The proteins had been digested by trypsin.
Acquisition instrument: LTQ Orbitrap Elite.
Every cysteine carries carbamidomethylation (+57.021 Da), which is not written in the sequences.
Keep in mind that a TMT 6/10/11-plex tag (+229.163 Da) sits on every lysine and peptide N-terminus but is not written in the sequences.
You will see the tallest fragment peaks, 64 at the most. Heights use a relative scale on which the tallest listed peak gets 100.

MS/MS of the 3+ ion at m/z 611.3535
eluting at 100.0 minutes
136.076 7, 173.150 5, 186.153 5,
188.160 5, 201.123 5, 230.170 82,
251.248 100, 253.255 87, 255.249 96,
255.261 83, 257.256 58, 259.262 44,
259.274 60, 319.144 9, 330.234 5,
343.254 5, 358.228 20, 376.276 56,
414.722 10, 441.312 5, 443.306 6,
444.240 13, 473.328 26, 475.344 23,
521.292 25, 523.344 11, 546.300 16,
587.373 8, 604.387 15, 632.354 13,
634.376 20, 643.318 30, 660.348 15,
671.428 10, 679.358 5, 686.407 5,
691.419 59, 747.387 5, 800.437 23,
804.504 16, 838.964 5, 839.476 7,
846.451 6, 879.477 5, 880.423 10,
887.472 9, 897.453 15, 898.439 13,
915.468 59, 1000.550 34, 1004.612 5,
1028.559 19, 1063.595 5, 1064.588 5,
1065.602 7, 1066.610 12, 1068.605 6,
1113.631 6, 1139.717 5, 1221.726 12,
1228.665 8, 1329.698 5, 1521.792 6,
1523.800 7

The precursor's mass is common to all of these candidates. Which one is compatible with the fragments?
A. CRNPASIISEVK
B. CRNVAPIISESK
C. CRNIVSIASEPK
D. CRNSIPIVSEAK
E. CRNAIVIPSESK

Option A.

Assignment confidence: 0.99
Ions assigned:
230.170	cleaved tag
376.276	y1
414.722	b5++
475.344	y2
546.300	b2
604.387	y3
632.354	a3
643.318	b3-NH3
660.348	b3
679.358	b10++
691.419	y4
804.504	y5
887.472	a6
897.453	b6-H2O
898.439	b6-NH3
915.468	b6
1000.550	a7
1004.612	y7
1028.559	b7
1228.665	b9